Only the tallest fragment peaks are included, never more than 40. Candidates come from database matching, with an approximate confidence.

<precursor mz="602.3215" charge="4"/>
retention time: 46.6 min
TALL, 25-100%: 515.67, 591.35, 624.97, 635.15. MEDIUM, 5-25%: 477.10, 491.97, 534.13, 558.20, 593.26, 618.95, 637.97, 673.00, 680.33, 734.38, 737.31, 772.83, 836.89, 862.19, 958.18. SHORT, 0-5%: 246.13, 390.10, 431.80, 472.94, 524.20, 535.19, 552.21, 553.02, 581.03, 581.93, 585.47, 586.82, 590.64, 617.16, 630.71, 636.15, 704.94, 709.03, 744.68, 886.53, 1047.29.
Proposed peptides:
#1 (tmt)-K(tmt)EDGSEVGVGGAQVTGSNTR [99%]
PTMs: a TMT 6/10/11-plex tag on the N-terminus and a TMT 6/10/11-plex tag on K1; Elemental formula: C93[13C]8H170N28[15N]2O37; Monoisotopic mass: 2405.2552 Da; Error: +0.7 ppm; Cleavages seen: 10 of 19; Observed mass: 2405.257 Da; Residues the ladder does not order: K1-G8, N18-R20
Peak annotations:
390.10 y3
431.80 y8++
477.10 y4
524.20 y11++
534.13 y5
535.19 y5 M+1
593.26 y13-H2O++ or b7-H2O++
617.16 y6-H2O
630.71 b8++
635.15 y6
636.15 y6 M+1
680.33 b9++
709.03 b10++
734.38 y7
737.31 b11++
772.83 b12++
836.89 b13++ or y18-H2O++
862.19 y8
886.53 b14++
1047.29 y11

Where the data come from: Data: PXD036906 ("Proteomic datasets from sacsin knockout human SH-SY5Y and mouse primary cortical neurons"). The sample derives from Mus musculus. Proteins were subjected to digestion with trypsin. Peptides were fragmented with CID. Fragments were measured at unit resolution, so match them within 0.5 m/z.